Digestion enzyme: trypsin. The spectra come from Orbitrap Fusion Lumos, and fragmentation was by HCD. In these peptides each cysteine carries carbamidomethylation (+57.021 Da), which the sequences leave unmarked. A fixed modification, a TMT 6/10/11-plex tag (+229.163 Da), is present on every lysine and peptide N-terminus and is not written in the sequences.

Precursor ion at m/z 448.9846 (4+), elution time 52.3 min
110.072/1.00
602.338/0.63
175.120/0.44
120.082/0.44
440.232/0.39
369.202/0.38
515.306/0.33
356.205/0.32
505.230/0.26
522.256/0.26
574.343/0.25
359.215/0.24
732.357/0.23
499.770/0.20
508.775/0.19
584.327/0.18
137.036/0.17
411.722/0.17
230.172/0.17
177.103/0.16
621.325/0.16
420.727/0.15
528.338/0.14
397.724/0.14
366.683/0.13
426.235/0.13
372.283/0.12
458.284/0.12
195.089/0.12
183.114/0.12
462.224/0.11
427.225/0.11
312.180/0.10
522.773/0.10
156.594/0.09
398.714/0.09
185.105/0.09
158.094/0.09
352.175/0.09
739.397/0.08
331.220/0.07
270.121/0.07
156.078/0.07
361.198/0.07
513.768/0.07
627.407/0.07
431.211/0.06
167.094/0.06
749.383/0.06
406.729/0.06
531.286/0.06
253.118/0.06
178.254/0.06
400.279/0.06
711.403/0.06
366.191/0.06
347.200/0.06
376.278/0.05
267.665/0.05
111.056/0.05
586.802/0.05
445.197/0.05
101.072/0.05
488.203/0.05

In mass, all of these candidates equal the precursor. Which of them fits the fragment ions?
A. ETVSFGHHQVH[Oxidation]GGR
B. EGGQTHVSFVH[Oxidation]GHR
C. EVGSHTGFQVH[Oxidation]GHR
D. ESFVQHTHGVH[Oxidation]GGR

C, peptide EVGSHTGFQVH[Oxidation]GHR. Matched fragment ions of the b and y series: 2 for A, 9 for B, 16 for C and 2 for D.

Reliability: 90%
Annotated peaks:
ion	m/z
immonium Q	101.072
immonium H	110.072
immonium F	120.082
y2++	156.594
y1-NH3+	158.094
int GH-CO	167.094
y1+	175.120
y3++	185.105
int GH	195.089
whole tag	230.172
y4-NH3++	253.118
y2+	312.180
a1+	331.220
b1+	359.215
b5-H2O++	361.198
y6-NH3++	366.683
y3+	369.202
b6-H2O++	411.722
b6++	420.727
b7-H2O++	440.232
b2+	458.284
y4-NH3+	505.230
b8-H2O++	513.768
b3+	515.306
y4+	522.256
b8++	522.773
a4+	574.343
b4-H2O+	584.327
b9++	586.802
b4+	602.338
y5+	621.325
a5+	711.403
y6-NH3+	732.357
b5+	739.397
y6+	749.383